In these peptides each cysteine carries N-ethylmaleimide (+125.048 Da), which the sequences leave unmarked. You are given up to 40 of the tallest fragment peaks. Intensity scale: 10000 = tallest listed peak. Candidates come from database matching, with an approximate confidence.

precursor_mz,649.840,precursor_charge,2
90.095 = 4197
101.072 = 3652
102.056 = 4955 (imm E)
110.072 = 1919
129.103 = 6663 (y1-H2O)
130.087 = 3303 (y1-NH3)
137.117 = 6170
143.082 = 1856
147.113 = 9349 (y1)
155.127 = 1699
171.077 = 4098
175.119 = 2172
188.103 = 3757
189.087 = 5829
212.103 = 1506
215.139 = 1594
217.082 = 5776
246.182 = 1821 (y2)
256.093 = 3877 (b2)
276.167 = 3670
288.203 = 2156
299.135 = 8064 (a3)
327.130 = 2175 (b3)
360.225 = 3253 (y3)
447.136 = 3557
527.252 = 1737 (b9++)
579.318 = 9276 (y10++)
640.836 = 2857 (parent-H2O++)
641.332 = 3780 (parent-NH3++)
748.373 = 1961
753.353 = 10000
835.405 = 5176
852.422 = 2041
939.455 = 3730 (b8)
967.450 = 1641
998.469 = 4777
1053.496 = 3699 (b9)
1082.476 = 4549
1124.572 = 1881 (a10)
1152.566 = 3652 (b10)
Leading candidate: (+26)-DNAEIRVDNVK
Confidence in the match: leaning, 80%
Also possible: none in contention
Neutral mass: 1297.665 Da

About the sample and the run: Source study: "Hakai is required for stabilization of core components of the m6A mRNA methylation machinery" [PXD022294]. Sample from Drosophila melanogaster. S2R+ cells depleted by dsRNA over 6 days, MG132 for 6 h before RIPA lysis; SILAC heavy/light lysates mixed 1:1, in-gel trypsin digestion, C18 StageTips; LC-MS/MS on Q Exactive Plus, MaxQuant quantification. Sample conditions: strain: S2R+; material: cells; silac mix: Hakai knockdown (heavy) vs lacZ control knockdown (light), forward. Enzyme used for proteolysis: trypsin. Instrument: Q Exactive Plus, HCD.